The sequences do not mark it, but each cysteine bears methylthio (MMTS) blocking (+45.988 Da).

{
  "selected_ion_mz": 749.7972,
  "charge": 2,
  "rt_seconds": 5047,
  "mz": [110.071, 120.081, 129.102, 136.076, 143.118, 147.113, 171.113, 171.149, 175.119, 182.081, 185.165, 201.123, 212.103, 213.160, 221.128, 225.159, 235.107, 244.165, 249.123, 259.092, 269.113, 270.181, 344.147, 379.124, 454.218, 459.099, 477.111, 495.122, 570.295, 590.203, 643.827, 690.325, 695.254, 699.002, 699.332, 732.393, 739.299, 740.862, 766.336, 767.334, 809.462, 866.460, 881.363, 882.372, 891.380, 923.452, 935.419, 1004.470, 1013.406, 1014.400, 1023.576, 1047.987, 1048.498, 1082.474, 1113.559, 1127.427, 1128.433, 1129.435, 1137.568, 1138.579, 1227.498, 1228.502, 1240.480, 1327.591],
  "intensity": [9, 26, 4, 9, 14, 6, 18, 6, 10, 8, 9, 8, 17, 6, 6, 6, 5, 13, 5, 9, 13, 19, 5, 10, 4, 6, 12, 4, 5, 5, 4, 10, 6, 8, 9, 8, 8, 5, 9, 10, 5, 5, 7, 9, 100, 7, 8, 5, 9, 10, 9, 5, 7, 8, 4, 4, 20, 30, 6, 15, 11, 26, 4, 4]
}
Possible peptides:
#1 EECSIPVCGQEGR 0.90
Molecular formula: C57H95N17O22S4 | Monoisotopic mass: 1497.5720 Da | Share of listed intensity explained: 23% | Bonds covered: 5 of 12 | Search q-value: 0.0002 | Protein match: Prothrombin (F2, P18292) | Protein positions: 180-192 | Neutral mass: 1497.580 Da
Ions assigned: y(1) 175.119, b(2) 259.092, b(4)-18 477.111, b(4) 495.122, b(5)-18 590.203, y(6) 695.254, y(8) 891.380, y(9) 1004.470, y(11) 1240.480
Probably co-isolated: GLVVDMDGFEEER, 2+, precursor 748.34. Ions: b(2) 171.113, b(3) 270.181, y(6) 766.336, y(7) 881.363, y(9) 1127.427

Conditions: Sample species: Rattus norvegicus. Sample details: strain: BXH6 recombinant inbred; material: liver; genotype: Tuft1 nonsense mutant. Proteins were proteolysed with trypsin. The fragmentation method was HCD, and the measurements were made on Orbitrap Exploris 480.